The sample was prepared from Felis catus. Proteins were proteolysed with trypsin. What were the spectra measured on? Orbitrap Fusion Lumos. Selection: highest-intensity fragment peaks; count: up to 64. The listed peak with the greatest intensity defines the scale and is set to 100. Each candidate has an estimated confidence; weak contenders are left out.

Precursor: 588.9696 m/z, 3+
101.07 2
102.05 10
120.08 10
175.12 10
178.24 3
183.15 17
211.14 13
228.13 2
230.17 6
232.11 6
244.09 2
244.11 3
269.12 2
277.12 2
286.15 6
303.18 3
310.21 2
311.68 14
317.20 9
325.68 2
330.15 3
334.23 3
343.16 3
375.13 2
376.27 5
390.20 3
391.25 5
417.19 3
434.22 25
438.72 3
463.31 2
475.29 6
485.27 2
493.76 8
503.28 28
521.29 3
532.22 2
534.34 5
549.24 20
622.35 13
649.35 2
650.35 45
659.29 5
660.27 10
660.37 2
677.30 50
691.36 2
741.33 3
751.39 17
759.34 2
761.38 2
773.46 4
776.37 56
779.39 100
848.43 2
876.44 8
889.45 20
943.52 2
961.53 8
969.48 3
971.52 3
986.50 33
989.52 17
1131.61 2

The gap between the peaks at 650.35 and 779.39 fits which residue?
Difference 129.04, in line with glutamate (E) (residue mass 129.04).

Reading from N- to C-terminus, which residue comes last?
R (arginine).

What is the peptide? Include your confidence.
(tmt)-SWFEPLVQDMQR, probability 99%

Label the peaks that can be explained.
779.39 (b4) | 776.37 (y6) | 677.30 (y5) | 650.35 (b3) | 986.50 (y8) | 503.28 (b2) | 434.22 (y3) | 549.24 (y4) | 889.45 (y7) | 183.15 (internal-PL-CO) | 751.39 (a4) | 989.52 (b6) | 211.14 (internal-PL) | 622.35 (a3) | 660.27 (y5-NH3) | 102.05 (immonium E) | 175.12 (y1) | 120.08 (immonium F) | 317.20 (b1) | 876.44 (b5) | 493.76 (y8^2) | 961.53 (a6) | 286.15 (y2-NH3) | 230.17 (intact tag) | 475.29 (a2) | 659.29 (y5-H2O) | 330.15 (y5-H2O^2) | 417.19 (y3-NH3) | 971.52 (b6-H2O) | 969.48 (y8-NH3) | 343.16 (internal-VQD) | 303.18 (y2) | 485.27 (b2-H2O) | 761.38 (b4-H2O) | 310.21 (internal-PLV) | 228.13 (internal-VQ) | 759.34 (y6-NH3) | 101.07 (immonium Q) | 375.13 (internal-QDM) | 244.09 (internal-QD) | 277.12 (internal-FE) | 532.22 (y4-NH3)

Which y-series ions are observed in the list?
y1, y2, y3, y4, y5, y6, y7 and y8.

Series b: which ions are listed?
b1, b2, b3, b4, b5 and b6.

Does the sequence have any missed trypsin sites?
None.

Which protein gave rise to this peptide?
Apolipoprotein E (NOP53, A0ABI7Y5R7), residues 483 to 494.